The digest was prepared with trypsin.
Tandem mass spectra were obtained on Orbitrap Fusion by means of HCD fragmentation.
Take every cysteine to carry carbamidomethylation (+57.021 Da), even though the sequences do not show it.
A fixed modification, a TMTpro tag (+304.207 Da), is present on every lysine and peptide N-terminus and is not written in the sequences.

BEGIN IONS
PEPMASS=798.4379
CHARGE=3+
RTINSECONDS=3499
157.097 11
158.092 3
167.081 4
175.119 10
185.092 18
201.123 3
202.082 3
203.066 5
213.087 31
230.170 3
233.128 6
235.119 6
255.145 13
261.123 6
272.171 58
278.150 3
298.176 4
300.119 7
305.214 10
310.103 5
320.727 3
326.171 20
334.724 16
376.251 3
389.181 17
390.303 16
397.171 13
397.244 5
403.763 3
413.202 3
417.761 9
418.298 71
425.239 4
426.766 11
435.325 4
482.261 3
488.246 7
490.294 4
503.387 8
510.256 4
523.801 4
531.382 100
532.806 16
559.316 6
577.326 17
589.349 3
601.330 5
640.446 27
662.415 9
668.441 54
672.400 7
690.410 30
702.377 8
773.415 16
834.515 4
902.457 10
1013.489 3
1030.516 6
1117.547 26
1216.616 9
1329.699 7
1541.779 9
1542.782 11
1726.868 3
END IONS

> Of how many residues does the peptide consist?
Length: 19 residues.

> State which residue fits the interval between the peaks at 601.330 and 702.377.
The gap comes to 101.047. The residue that fits is threonine (T), residue mass 101.048.

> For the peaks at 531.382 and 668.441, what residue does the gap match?
Observed difference: 137.059. Matching residue: histidine (H). Residue mass: 137.059.

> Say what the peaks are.
175.119 [y1+ +R] | 272.171 [y2+ +P] | 488.246 [y4+ +SE] | 601.330 [y5+ +L] | 702.377 [y6+ +T] | 773.415 [y7+ +A] | 902.457 [y8+ +E] | 1030.516 [y9+ +Q] | 1117.547 [y10+ +S] | 1216.616 [y11+ +V] | 1329.699 [y12+ +L] | 1541.779 [y14+ +PD] | 418.298 [b1+ +L] | 531.382 [b2+ +L] | 668.441 [b3+ +H] | 334.724 [b3++] | 426.766 [b5++ +PS] | 532.806 [b7++ +PD] | 589.349 [b8++ +L] | 158.092 [y1-NH3+] | 255.145 [y2-NH3+] | 1013.489 [y9-NH3+] | 834.515 [b5-H2O+] | 417.761 [b5-H2O++] | 523.801 [b7-H2O++] | 390.303 [a1+] | 503.387 [a2+] | 640.446 [a3+] | 157.097 [int. PS-CO] | 167.081 [int. PS-H2O] | 185.092 [int. PS] | 201.123 [int. LS] | 213.087 [int. PD] | 235.119 [int. HP] | 300.119 [int. SPD] | 326.171 [int. PDL] | 397.171 [int. PSPD] | 413.202 [int. SPDL] | 425.239 [int. PDLV] | 510.256 [int. PSPDL] | 305.214 [whole tag] | 1542.782 [y14+ isotope]

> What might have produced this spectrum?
{"LLHPSPDLVSQEATLSEPR": "99%"}

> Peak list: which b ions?
b1, b2, b3, b5, b7 and b8.

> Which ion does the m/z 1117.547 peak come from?
mz=1117.547; ion=y10+; description=the last 10 residues (SQEATLSEPR), charge 1+